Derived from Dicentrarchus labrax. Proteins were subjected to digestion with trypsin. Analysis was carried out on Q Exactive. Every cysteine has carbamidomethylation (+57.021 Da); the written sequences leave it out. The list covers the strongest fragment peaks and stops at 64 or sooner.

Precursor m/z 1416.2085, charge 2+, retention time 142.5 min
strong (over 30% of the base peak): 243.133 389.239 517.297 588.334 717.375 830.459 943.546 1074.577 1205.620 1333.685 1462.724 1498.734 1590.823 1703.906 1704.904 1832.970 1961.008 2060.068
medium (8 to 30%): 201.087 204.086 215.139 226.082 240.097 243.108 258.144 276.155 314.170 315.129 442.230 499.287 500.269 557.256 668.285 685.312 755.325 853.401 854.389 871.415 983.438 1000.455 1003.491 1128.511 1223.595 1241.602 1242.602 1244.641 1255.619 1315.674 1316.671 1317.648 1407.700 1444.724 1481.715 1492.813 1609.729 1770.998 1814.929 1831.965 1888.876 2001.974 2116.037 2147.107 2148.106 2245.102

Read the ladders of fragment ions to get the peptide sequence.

The precursor ion (m/z 1416.2085, charge 2+) has a neutral mass of 2830.402 Da.

Start at 19.018 (water plus a proton) and follow the y series from the C-terminus:
y2 276.155: +257.137 = possibly E + K, or R + T (order not shown)
y3 389.239: +113.084 = L/I
y4 517.297: +128.058 = Q
y5 588.334: +71.037 = A
y6 717.375: +129.041 = E
y7 830.459: +113.084 = L/I
y8 943.546: +113.087 = L/I
y9 1074.577: +131.031 = M
y10 1205.620: +131.043 = M
y11 1333.685: +128.065 = Q
y12 1462.724: +129.039 = E
y13 1590.823: +128.099 = K
y14 1703.906: +113.083 = L/I
y15 1831.965: +128.059 = Q
y16 1961.008: +129.043 = E
y17 2060.068: +99.060 = V
y18 2147.107: +87.039 = S
The last y ion falls 684.30 short of MH+, which corresponds to an unassigned stretch

b ladder from the N-terminus, baseline proton = 1.007:
b2 243.133: +242.126 = possibly E + L/I, or K + N (order not shown)
b3 314.170: +71.037 = A
b5 557.256: +243.086 = possibly D + Q, or E + N, or G + W (order not shown)
b6 685.312: +128.056 = Q
b8 871.415: +186.103 = possibly S + V (order not shown)
b9 1000.455: +129.040 = E
b10 1128.511: +128.056 = Q
b11 1241.602: +113.091 = L/I
b13 1498.734: +257.132 = possibly A + W, or E + K, or R + T (order not shown)
b ion 1888.876: +390.142 = an unassigned stretch
b ion 2001.974: +113.098 = L/I

Sequence with mass gaps: [242.126]A[243.086]QSVEQLKEQMMLLEAQL[257.137]. Mass does not tell L from I, so L stands for either.

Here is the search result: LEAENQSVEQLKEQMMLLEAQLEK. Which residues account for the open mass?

LE weighs 242.127, for the gap of 242.126.
EN weighs 243.086, for the gap of 243.086.
EK weighs 257.138, for the gap of 257.137.
Whole peptide: calculated 2830.409 Da, measured 2830.402.

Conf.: high, 99%
Interpreted peaks:
- 276.16: y2
- 389.24: y3
- 517.30: y4
- 588.33: y5
- 717.38: y6
- 830.46: y7
- 943.55: y8
- 1074.58: y9
- 1205.62: y10
- 1333.69: y11
- 1462.72: y12
- 1590.82: y13
- 1703.91: y14
- 1831.97: y15
- 1961.01: y16
- 2060.07: y17
- 2147.11: y18
- 243.13: b2
- 314.17: b3
- 557.26: b5
- 685.31: b6
- 871.42: b8
- 1000.46: b9
- 1128.51: b10
- 1241.60: b11
- 1498.73: b13
- 1888.88: b16
- 2001.97: b17
- 258.14: y2-H2O
- 499.29: y4-H2O
- 500.27: y4-NH3
- 1315.67: y11-H2O
- 1444.72: y12-H2O
- 1814.93: y15-NH3
- 668.29: b6-NH3
- 755.33: b7-NH3
- 853.40: b8-H2O
- 854.39: b8-NH3
- 983.44: b9-NH3
- 1223.60: b11-H2O
- 1481.72: b13-NH3
- 215.14: a2
- 1407.70: precursor-NH3^2
- 201.09: internal EA
- 243.11: internal NQ
- 315.13: internal AEN
- 442.23: internal LEAQ
- 1316.67: y11-H2O M+1
- 1704.90: y14 M+1
- 1832.97: y15 M+1
- 2148.11: y18 M+1